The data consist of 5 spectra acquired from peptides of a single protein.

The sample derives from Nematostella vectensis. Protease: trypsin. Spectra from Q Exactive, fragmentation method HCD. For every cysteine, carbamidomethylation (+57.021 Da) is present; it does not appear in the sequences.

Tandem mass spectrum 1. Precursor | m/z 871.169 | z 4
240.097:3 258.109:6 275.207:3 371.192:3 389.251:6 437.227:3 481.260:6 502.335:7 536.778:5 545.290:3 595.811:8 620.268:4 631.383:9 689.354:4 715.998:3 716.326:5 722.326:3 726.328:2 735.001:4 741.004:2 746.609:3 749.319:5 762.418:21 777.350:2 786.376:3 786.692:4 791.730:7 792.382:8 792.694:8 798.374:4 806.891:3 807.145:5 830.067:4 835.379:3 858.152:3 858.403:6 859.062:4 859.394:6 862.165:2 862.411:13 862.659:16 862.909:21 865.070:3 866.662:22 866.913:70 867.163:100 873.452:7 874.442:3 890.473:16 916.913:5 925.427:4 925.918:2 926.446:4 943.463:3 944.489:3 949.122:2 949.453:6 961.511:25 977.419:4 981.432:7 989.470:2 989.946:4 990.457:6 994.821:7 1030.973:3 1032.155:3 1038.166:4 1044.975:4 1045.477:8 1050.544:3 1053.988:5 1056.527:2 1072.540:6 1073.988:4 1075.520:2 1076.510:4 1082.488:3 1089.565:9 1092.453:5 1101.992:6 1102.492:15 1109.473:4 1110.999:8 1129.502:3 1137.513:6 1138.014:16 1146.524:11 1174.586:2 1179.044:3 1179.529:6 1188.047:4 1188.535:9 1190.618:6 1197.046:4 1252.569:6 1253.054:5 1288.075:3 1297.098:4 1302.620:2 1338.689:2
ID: QELEHELDDLNERLDEQGGATQAQMELNKK
Estimated probability: 0.99
Alternatives: -
Fragment assignments:
240.097: b2-H2O
258.109: b2
275.207: y2
371.192: b3
389.251: y3
437.227: y7-NH3 2+
481.260: y8 2+
502.335: y4
536.778: y9-NH3 2+
545.290: y9 2+
595.811: y10 2+
620.268: b5-NH3
631.383: y5
741.004: b19 3+
749.319: b6-NH3
762.418: y6
791.730: y21 3+
798.374: b21 3+
806.891: y28 4+
807.145: y28 4+ isotope
830.067: y22 3+
859.394: b14-NH3 2+
866.662: p-H2O 4+
866.913: p-NH3 4+
867.163: p-NH3 4+ isotope
873.452: y7-NH3
890.473: y7
916.913: b15-NH3 2+
925.427: b15 2+
944.489: y8-NH3
949.122: y25 3+
961.511: y8
977.419: b8-NH3
981.432: b16-NH3 2+
989.946: b16 2+
990.457: b16 2+ isotope
994.821: y26 3+
1044.975: b17-H2O 2+
1045.477: b17-NH3 2+
1053.988: b17 2+
1072.540: y9-NH3
1073.988: b18-NH3 2+
1075.520: y28 3+
1082.488: b18 2+
1089.565: y9
1092.453: b9-NH3
1101.992: b19-H2O 2+
1102.492: b19-NH3 2+
1109.473: b9
1110.999: b19 2+
1137.513: b20-H2O 2+
1138.014: b20-NH3 2+
1146.524: b20 2+
1188.047: b21-H2O 2+
1188.535: b21-NH3 2+
1190.618: y10
1197.046: b21 2+
1252.569: b22-NH3 2+
1288.075: b23-NH3 2+

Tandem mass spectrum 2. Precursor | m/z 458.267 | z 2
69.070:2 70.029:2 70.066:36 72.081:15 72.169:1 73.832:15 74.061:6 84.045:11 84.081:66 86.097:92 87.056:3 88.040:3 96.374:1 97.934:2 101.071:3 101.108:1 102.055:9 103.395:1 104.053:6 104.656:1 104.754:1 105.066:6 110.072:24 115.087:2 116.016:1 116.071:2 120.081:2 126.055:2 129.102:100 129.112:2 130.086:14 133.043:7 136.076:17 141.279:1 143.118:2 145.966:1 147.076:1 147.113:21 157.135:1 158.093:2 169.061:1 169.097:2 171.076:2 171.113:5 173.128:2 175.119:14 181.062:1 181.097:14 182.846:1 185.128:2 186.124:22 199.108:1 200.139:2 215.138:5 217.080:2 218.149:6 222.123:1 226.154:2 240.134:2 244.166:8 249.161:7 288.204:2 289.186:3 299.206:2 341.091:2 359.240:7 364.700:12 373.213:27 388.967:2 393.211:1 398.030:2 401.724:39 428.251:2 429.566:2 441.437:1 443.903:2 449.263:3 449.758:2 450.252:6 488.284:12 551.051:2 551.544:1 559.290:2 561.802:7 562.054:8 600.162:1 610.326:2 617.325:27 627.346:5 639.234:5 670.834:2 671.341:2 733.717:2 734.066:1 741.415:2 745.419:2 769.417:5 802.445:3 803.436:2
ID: LGKEEALR
Estimated probability: 0.99
Alternatives: -
Fragment assignments:
84.045: imm(E-H2O)
84.081: imm(K-NH3)
86.097: imm(L/I)
101.108: imm(K)
102.055: imm(E)
129.112: imm(R)
143.118: a2
158.093: y1-NH3
171.113: b2
175.119: y1
288.204: y2
299.206: b3
359.240: y3
364.700: y6-NH3 2+
373.213: y6 2+
393.211: y7-NH3 2+
401.724: y7 2+
428.251: b4
449.263: p-H2O 2+
449.758: p-NH3 2+
488.284: y4
610.326: b6-H2O
617.325: y5
741.415: b7
745.419: y6
802.445: y7

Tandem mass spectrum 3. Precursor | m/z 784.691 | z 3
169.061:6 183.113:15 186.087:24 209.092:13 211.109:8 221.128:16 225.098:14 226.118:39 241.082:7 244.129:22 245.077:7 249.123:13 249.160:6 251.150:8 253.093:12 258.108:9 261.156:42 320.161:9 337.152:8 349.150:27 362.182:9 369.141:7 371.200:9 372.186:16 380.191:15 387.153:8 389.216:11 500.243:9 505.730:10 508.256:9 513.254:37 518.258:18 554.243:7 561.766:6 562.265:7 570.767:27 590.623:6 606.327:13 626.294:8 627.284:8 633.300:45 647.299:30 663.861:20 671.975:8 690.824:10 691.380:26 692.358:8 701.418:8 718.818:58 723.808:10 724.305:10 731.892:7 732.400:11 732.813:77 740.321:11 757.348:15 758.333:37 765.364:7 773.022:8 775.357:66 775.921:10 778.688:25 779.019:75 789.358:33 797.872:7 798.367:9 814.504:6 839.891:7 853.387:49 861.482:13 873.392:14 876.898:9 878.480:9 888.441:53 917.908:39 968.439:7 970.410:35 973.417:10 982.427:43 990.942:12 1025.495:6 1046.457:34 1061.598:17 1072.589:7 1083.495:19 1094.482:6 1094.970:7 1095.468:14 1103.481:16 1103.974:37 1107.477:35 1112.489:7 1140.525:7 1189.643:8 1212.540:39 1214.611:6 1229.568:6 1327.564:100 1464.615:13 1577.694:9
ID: (-17.03)-QVEDERTELEDHLQEEQNK
Estimated probability: 0.99
Alternatives: -
Fragment assignments:
183.113: a2
211.109: b2
225.098: int(DH-CO)
244.129: y2-NH3
245.077: int(ED)
251.150: int(HL)
253.093: int(DH)
258.108: int(QE)
261.156: y2
369.141: int(QEE-H2O)
371.200: y3-H2O
372.186: y3-NH3
387.153: int(QEE)
389.216: y3
500.243: y4-H2O
513.254: y8 2+
518.258: y4
561.766: y9-H2O 2+
562.265: y9-H2O 2+ isotope
570.767: y9 2+
647.299: y5
723.808: b12-H2O 2+
724.305: b12-NH3 2+
732.813: b12 2+
740.321: b6
757.348: y6-H2O
758.333: y6-NH3
775.357: y6
778.688: p-H2O 3+
779.019: p-NH3 3+
789.358: b13 2+
797.872: y13-H2O 2+
798.367: y13-NH3 2+
853.387: b14 2+
888.441: y7
917.908: b15 2+
970.410: b8
973.417: b16-H2O 2+
982.427: b16 2+
1025.495: y8
1046.457: b17 2+
1083.495: b9
1094.482: b18-H2O 2+
1094.970: b18-NH3 2+
1095.468: b18-NH3 2+ isotope
1103.481: b18 2+
1103.974: b18 2+ isotope
1140.525: y9
1212.540: b10
1327.564: b11
1464.615: b12
1577.694: b13

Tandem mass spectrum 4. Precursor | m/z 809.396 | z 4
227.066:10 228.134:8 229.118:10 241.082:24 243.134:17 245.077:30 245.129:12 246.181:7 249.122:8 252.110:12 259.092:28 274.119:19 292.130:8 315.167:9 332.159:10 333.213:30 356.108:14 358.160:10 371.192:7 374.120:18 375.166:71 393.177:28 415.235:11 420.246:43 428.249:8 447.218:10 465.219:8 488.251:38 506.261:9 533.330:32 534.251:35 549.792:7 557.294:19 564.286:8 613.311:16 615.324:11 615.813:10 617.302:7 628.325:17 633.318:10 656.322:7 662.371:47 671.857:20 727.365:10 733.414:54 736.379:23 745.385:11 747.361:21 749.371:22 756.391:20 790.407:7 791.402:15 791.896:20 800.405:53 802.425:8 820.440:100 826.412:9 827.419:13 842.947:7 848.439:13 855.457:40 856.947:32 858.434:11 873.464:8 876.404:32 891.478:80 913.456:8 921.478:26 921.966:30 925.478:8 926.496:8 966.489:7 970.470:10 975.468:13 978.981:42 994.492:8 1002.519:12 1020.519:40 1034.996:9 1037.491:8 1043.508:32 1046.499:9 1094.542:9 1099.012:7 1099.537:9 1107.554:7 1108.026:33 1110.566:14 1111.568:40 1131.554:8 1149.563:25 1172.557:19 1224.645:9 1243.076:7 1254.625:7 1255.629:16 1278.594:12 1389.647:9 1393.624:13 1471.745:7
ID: KADLEAQVKDMLEQLEDEEEASAELSSVK
Estimated probability: 0.99
Alternatives: -
Fragment assignments:
227.066: int(ED-H2O)
228.134: int(QV)
229.118: int(DL)
241.082: int(EE-H2O)
243.134: int(LE)
245.077: int(ED)
246.181: y2
259.092: int(EE)
315.167: b3
333.213: y3
356.108: int(EDE-H2O)
358.160: int(DLE)
371.192: int(LEQ)
374.120: int(EDE)
420.246: y4
428.249: b4
488.251: int(KDML)
533.330: y5
549.792: b10 2+
557.294: b5
628.325: b6
662.371: y6
671.857: b12 2+
727.365: b13-H2O 2+
733.414: y7
736.379: b13 2+
756.391: b7
791.402: b14-H2O 2+
791.896: b14-NH3 2+
800.405: b14 2+
802.425: y8-H2O
820.440: y8
848.439: b15-NH3 2+
855.457: b8
856.947: b15 2+
873.464: y9-H2O
891.478: y9
970.470: b17-NH3 2+
978.981: b17 2+
1002.519: y10-H2O
1020.519: y10
1034.996: b18-NH3 2+
1043.508: b18 2+
1099.012: b19-H2O 2+
1108.026: b19 2+
1131.554: y11-H2O
1149.563: y11
1172.557: b20 2+
1243.076: b22-NH3 2+
1278.594: y12
1393.624: y13
1471.745: b13

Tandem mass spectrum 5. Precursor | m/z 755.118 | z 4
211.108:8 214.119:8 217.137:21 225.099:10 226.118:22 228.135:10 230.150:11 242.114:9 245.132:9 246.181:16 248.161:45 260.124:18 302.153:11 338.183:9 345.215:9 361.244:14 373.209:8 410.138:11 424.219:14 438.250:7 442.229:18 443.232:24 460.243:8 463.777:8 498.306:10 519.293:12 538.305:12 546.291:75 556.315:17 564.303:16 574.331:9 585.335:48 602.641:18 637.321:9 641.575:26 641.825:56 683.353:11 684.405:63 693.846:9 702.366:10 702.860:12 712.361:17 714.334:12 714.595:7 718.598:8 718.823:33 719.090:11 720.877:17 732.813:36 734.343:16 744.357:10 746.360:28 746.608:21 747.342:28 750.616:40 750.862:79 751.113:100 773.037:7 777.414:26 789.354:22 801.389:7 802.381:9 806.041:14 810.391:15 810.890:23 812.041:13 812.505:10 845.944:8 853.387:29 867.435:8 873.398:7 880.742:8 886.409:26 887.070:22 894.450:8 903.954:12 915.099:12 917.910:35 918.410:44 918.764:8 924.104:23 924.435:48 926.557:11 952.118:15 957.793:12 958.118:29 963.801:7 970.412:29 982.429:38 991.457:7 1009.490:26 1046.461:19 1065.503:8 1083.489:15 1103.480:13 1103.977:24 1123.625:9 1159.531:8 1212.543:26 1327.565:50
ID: (-17.03)-QVEDERTELEDHLQEEQNKVSHLTK
Estimated probability: 0.99
Alternatives: -
Fragment assignments:
211.108: b2
225.099: int(SH)
230.150: y2-H2O
248.161: y2
338.183: int(SHL)
361.244: y3
463.777: y8 2+
498.306: y4
519.293: y9-NH3 2+
564.303: y14 3+
585.335: y5
602.641: y15 3+
683.353: y17 3+
684.405: y6
712.361: y12-NH3 2+
720.877: y12 2+
732.813: b12 2+
750.616: p-H2O 4+
750.862: p-NH3 4+
751.113: p-NH3 4+ isotope
777.414: y13 2+
789.354: b13 2+
812.505: y7
845.944: y14 2+
853.387: b14 2+
886.409: b22 3+
894.450: y15-H2O 2+
917.910: b15 2+
918.410: b15 2+ isotope
924.104: b23 3+
924.435: b23 3+ isotope
957.793: b24 3+
970.412: b8
982.429: b16 2+
1046.461: b17 2+
1083.489: b9
1103.480: b18 2+
1103.977: b18 2+ isotope
1212.543: b10
1327.565: b11

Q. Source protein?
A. Myosin motor domain-containing protein (NEMVEDRAFT_v1g60683, A7RUF8).

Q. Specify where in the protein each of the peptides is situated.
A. LGKEEALR (145-152), KADLEAQVKDMLEQLEDEEEASAELSSVK (194-222), QVEDERTELEDHLQEEQNK (280-298), QVEDERTELEDHLQEEQNKVSHLTK (280-304), QELEHELDDLNERLDEQGGATQAQMELNKK (419-448).

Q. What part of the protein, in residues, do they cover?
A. covered=92; length=513 residues; coverage=18%